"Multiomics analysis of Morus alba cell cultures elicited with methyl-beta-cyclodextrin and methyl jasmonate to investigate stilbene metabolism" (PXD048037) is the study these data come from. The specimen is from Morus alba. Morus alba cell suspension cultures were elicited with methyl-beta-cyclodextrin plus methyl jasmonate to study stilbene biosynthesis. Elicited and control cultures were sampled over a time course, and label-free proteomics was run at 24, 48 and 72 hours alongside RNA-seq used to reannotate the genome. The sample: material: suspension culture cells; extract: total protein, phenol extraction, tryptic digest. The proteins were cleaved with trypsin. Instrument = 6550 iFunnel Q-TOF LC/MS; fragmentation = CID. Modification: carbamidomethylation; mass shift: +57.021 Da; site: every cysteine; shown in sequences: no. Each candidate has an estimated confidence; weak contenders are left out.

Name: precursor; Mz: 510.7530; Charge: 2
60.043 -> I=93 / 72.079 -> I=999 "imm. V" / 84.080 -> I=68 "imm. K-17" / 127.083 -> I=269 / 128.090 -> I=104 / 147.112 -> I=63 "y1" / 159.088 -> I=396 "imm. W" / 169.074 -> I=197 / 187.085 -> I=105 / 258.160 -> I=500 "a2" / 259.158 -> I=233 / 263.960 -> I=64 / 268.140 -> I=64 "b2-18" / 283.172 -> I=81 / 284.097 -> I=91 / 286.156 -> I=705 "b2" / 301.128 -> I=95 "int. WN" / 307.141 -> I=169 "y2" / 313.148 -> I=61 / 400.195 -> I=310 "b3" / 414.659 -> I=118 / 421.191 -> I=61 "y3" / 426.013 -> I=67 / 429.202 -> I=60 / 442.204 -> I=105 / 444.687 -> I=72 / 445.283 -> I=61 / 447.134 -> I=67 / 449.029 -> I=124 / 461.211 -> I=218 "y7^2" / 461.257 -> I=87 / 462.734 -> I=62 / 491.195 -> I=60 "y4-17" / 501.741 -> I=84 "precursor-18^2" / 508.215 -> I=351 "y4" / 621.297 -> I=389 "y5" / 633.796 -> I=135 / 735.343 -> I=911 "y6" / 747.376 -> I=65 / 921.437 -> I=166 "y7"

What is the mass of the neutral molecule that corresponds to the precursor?
Subtract 1.00728 from the m/z and multiply the result by 2: 1019.491 Da.

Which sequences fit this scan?
VWNLSNCK - 0.99

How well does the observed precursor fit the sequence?
Theory gives m/z 510.7502; the error is then +5.5 ppm.